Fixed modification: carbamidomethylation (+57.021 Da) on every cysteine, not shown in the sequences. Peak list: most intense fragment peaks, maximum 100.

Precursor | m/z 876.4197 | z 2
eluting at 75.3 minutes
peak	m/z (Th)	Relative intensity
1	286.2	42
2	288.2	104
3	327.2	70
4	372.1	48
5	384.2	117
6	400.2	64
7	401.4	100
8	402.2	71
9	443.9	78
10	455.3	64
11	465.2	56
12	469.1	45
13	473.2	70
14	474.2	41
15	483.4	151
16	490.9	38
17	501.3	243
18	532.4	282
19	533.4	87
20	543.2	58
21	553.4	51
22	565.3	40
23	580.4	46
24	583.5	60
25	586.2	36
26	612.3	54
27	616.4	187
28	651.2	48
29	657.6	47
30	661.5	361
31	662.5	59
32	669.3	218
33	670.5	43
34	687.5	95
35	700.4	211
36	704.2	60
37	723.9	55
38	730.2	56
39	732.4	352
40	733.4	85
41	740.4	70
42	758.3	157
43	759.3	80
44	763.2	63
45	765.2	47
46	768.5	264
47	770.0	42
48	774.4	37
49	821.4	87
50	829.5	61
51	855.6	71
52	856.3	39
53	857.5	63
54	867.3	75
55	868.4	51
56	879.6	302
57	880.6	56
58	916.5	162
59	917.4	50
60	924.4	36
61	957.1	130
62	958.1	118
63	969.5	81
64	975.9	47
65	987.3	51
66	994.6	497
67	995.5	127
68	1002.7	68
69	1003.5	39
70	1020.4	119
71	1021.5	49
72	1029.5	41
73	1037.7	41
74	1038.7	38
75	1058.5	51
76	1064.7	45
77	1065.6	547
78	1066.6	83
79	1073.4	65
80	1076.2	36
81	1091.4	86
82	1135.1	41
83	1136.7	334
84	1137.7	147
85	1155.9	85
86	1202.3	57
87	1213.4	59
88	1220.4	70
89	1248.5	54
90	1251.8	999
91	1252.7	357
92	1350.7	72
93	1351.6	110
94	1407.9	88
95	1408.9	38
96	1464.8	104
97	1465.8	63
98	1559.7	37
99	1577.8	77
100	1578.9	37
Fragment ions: 401.4 is y(3) +LLR, 532.4 is y(4) +M, 661.5 is y(5) +E, 732.4 is y(6) +A, 879.6 is y(7) +F, 994.6 is y(8) +D, 1065.6 is y(9) +A, 1136.7 is y(10) +A, 1251.8 is y(11) +D, 1350.7 is y(12) +V, 1407.9 is y(13) +G, 1464.8 is y(14) +G, 768.5 is y(15)++ +A, 402.2 is b(5), 501.3 is b(6) +V, 616.4 is b(7) +D, 687.5 is b(8) +A, 758.3 is b(9) +A, 1020.4 is b(11) +DF, 1091.4 is b(12) +A, 1351.6 is b(14) +EM, 1577.8 is b(16) +LL, 327.2 is b(4)-H2O, 384.2 is b(5)-H2O, 483.4 is b(6)-H2O, 669.3 is b(8)-H2O, 740.4 is b(9)-H2O, 473.2 is a(6), 288.2 is b(3) or y(2), 662.5 is y(5) isotope, 670.5 is b(8)-H2O isotope, 733.4 is y(6) isotope, 759.3 is b(9) isotope, 880.6 is y(7) isotope, 995.5 is y(8) isotope, 1021.5 is b(11) isotope, 1066.6 is y(9) isotope, 1137.7 is y(10) isotope, 1252.7 is y(11) isotope, 1408.9 is y(13) isotope, 1465.8 is y(14) isotope, 1578.9 is b(16) isotope
Peptide: SEAGGVDAADFAEMLLR
Certainty: near certain
Close rivals: -
PTMs: none | Chemical formula: C74H118N20O27S | Calculated monoisotopic mass: 1750.8196 Da | Precursor error: +3.0 ppm | Intensity explained: 68% | Bond coverage: 14 of 16 | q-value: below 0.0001 | From protein: Peptide chain release factor 2 (prfB, A0A9X5LTY6) | Residues: 146-162 | Measured neutral mass: 1750.825 Da | Residues the ladder does not order: S1-E2

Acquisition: The biological source of the sample is Cutibacterium granulosum DSM 20700. For digestion, trypsin was used. Measured on Orbitrap Fusion Lumos (CID). Fragment masses are of low resolution, good to about 0.5 m/z.